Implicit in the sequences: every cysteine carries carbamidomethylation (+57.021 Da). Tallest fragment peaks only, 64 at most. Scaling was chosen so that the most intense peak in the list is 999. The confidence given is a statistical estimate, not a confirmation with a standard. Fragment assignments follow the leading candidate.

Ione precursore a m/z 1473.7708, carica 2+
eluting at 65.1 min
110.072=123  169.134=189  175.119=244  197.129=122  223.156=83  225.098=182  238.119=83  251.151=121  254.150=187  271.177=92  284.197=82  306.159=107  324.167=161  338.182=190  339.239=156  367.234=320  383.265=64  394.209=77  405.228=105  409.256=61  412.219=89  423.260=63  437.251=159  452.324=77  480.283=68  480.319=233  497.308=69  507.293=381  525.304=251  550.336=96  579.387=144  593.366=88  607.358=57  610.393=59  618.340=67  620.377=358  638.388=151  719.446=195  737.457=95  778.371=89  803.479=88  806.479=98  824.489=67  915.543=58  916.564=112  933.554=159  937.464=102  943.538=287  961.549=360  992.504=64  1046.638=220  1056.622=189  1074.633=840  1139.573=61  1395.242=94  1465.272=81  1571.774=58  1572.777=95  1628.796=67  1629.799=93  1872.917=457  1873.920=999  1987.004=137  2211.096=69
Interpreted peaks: 175.119 y1 +R; 306.159 y2 +M; 405.228 y3 +V; 618.340 y5 +NV; 778.371 y6 +C; 992.504 y8 +TL; 1139.573 y9 +F; 1571.774 y13; 1628.796 y14 +G; 1872.917 y16 +PF; 412.219 b5; 525.304 b6 +L; 638.388 b7 +I; 737.457 b8 +V; 824.489 b9 +S; 961.549 b10 +H; 1074.633 b11 +L; 238.119 b3-H2O; 394.209 b5-H2O; 507.293 b6-H2O; 620.377 b7-H2O; 719.446 b8-H2O; 806.479 b9-H2O; 943.538 b10-H2O; 1056.622 b11-H2O; 497.308 a6; 610.393 a7; 933.554 a10; 1046.638 a11; 1465.272 precursor-NH3++; 169.134 internal PV-CO; 197.129 internal PV; 223.156 internal HL-CO; 225.098 internal SH; 251.151 internal HL; 254.150 internal PVG; 284.197 internal GLI; 324.167 internal VSH; 338.182 internal SHL; 367.234 internal PVGL; 383.265 internal VGLI; 437.251 internal IVSH; 480.319 internal PVGLI; 579.387 internal PVGLIV; 110.072 H immonium; 1572.777 y13 13C; 1629.799 y14 13C; 1873.920 y16 13C
Best hit: GTPVGLIVSHLPFGPTAYFTLCNVVMR
Assignment confidence: 99%
Molecular formula: C136H212N34O35S2; Theoretical neutral mass: 2945.5296 Da; Intensity explained: 86%; Cleavages seen: 16 of 26; Organism: Homo sapiens; Observed mass: 2945.527 Da; Order not shown by the fragments: G1-G5, P12-F13, P15-Y18, T20-L21, N23-V24

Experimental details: Sample origin: Homo sapiens. The sample was digested using trypsin. Fragmentation was done with HCD.